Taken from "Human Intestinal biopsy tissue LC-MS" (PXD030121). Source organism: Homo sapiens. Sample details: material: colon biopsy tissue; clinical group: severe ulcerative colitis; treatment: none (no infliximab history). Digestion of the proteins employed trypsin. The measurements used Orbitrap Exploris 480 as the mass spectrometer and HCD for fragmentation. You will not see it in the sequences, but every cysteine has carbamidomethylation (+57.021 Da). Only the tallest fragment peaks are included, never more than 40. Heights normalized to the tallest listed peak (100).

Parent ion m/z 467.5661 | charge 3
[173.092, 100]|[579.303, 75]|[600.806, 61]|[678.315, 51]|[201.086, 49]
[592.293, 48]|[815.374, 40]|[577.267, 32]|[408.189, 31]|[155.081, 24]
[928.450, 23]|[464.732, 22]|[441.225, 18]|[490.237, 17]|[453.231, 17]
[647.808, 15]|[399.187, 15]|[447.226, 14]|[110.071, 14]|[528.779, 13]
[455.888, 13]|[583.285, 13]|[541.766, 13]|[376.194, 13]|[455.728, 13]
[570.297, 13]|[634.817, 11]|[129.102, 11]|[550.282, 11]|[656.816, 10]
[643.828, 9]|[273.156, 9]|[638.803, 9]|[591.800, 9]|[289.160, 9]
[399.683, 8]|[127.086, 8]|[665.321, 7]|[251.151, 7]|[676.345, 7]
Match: AETK[Carbamyl]LHTSNSGGR
Confidence in the match: 85%
Formula: C55H93N21O22
Calculated monoisotopic mass: 1399.6804 Da
Error: -2.8 ppm
Explained intensity: 70%
Backbone bonds with an ion: 10 of 12
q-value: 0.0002
Protein: Marginal zone B- and B1-cell-specific protein (MZB1, Q8WU39)
Position in protein: 67-79
Taxon: Homo sapiens
Stretches of unproven order: G11-R13
Explained peaks: y3 +GGR (289.160); y4 +S (376.194); y5 +N (490.237); y6 +S (577.267); y7 +T (678.315); y8 +H (815.374); y8^2+ (408.189); y9 +L (928.450); y9^2+ (464.732); y10^2+ +K[Carbamyl] (550.282); y11^2+ +T (600.806); y12^2+ +E (665.321); b2 +AE (201.086); y8-H2O^2+ (399.187); y9-H2O^2+ (455.728); y10-NH3^2+ (541.766); y11-H2O^2+ (591.800); y11-NH3^2+ (592.293); y12-NH3^2+ (656.816); b8-H2O^2+ (447.226); a2 (173.092); int LH (251.151); int TK[Carbamyl] (273.156); H immonium (110.071)